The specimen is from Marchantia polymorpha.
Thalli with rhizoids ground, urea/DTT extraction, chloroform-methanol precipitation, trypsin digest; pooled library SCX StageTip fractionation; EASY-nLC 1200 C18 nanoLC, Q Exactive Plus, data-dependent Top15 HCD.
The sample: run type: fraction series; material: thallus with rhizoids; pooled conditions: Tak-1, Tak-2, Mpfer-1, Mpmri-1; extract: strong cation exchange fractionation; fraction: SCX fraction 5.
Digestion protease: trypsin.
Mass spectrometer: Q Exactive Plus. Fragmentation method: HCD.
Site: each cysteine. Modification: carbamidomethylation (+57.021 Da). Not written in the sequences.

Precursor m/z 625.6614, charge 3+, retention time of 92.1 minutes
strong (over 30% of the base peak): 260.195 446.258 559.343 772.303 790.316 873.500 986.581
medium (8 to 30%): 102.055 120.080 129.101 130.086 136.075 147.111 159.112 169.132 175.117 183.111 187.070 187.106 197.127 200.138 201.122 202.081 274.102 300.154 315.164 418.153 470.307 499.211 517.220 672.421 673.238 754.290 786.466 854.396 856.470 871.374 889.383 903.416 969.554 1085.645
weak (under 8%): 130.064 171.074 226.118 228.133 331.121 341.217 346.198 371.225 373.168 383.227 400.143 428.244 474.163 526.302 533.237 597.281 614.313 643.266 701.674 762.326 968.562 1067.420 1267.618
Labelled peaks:
m/z 147.111: y1
m/z 260.195: y2
m/z 446.258: y4
m/z 559.343: y5
m/z 672.421: y6
m/z 786.466: y7
m/z 873.500: y8
m/z 986.581: y9
m/z 1085.645: y10
m/z 187.106: b2
m/z 373.168: b4
m/z 517.220: b6
m/z 790.316: b9
m/z 889.383: b10
m/z 129.101: y1-H2O
m/z 130.086: y1-NH3
m/z 371.225: y3-H2O
m/z 428.244: y4-H2O
m/z 856.470: y8-NH3
m/z 968.562: y9-H2O
m/z 969.554: y9-NH3
m/z 226.118: b3-H2O
m/z 499.211: b6-H2O
m/z 643.266: b8-H2O
m/z 772.303: b9-H2O
m/z 871.374: b10-H2O
m/z 159.112: a2
m/z 762.326: a9
m/z 183.111: int(LS-H2O)
m/z 187.070: int(GE)
m/z 200.138: int(NL-CO)
m/z 201.122: int(LS)
m/z 202.081: int(SN)
m/z 228.133: int(NL)
m/z 274.102: int(SGE)
m/z 300.154: int(IGE)
m/z 315.164: int(LSN)
m/z 331.121: int(SGEG)
m/z 341.217: int(NLI)
m/z 102.055: imm(E)
Top hit: VSGEGSGSEVLSNLIGELK - secure
Modified residues: none; Formula: C79H135N21O31; Precursor error: -0.5 ppm; Explained intensity: 77%; Backbone bonds with an ion: 12 of 18; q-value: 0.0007; Stretches of unproven order: V1-S2, G3-E4, G5-S6, G7-E9, G16-E17